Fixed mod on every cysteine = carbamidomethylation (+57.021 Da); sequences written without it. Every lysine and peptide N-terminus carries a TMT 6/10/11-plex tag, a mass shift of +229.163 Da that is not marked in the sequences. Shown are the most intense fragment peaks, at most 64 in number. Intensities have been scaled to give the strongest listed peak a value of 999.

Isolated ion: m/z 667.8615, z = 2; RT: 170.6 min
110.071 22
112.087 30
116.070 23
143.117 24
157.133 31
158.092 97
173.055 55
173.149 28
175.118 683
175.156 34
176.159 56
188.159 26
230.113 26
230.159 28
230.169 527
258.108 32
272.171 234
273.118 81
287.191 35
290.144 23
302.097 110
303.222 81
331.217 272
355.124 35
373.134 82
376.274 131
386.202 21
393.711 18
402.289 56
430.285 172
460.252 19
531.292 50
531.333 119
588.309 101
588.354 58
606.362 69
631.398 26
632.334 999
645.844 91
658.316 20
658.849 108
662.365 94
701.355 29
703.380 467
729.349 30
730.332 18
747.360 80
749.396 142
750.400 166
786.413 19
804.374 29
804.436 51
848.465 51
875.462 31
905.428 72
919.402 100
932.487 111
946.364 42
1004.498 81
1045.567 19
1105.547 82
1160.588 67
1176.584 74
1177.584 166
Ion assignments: 175.118 -> y_1 +R; 290.144 -> y_2 +D; 460.252 -> y_4 +GI; 531.292 -> y_5 +A; 632.334 -> y_6 +T; 747.360 -> y_7 +D; 804.374 -> y_8 +G; 905.428 -> y_9 +T; 1004.498 -> y_10 +V; 331.217 -> b_1 +T; 430.285 -> b_2 +V; 531.333 -> b_3 +T; 588.354 -> b_4 +G; 703.380 -> b_5 +D; 804.436 -> b_6 +T; 875.462 -> b_7 +A; 932.487 -> b_8 +G; 1045.567 -> b_9 +I; 1160.588 -> b_10 +D; 158.092 -> y_1-17; 273.118 -> y_2-17; 386.202 -> y_3-17; 729.349 -> y_7-18; 730.332 -> y_7-17; 786.413 -> b_6-18; 303.222 -> a_1; 402.289 -> a_2; 658.849 -> p-18(2+); 173.055 -> int GD; 230.113 -> int TAG; 112.087 -> imm R-17; 230.169 -> whole tag
Sequence: TVTGDTAGIDR [99%]
Modifications: only the fixed ones
Elemental formula: C52[13C]4H96N15[15N]O21
Calculated monoisotopic mass: 1333.7040 Da
Precursor mass error: +3.3 ppm
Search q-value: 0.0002
Measured neutral mass: 1333.708 Da
Residues the ladder does not order: none

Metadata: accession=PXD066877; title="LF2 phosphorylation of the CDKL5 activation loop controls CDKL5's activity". The material is from Chlamydomonas reinhardtii. Sample details: method: TMT 6-plex, Q Exactive Plus. The protein sample was treated with trypsin for digestion. Note that fragmentation was by HCD.